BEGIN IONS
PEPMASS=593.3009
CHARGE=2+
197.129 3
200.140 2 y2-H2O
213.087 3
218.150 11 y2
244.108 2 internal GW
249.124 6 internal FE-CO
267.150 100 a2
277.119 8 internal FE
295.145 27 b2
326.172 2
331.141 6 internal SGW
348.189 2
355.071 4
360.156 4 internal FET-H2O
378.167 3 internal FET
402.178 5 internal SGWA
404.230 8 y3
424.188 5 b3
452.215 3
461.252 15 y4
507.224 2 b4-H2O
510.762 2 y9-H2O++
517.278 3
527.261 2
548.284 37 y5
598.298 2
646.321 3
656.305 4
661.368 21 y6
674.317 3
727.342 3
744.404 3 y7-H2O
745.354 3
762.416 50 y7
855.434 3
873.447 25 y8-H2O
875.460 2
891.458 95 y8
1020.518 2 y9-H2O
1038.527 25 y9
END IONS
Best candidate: FFETLSGWAK
Chance of being right: 0.99
Mass error: +0.5 ppm; Intensity explained: 91%; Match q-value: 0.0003; Neutral mass: 1184.587 Da; Cleavage: one end was not made by the enzyme

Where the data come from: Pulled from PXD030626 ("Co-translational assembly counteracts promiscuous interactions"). Organism: Saccharomyces cerevisiae. Recorded for this sample: material: affinity pull-down eluate. The enzyme used for digestion was trypsin. The mass spectrometer used for acquisition was Orbitrap Fusion Lumos. Fragment peaks have been charge-reduced to 1+ wherever their charge could be determined.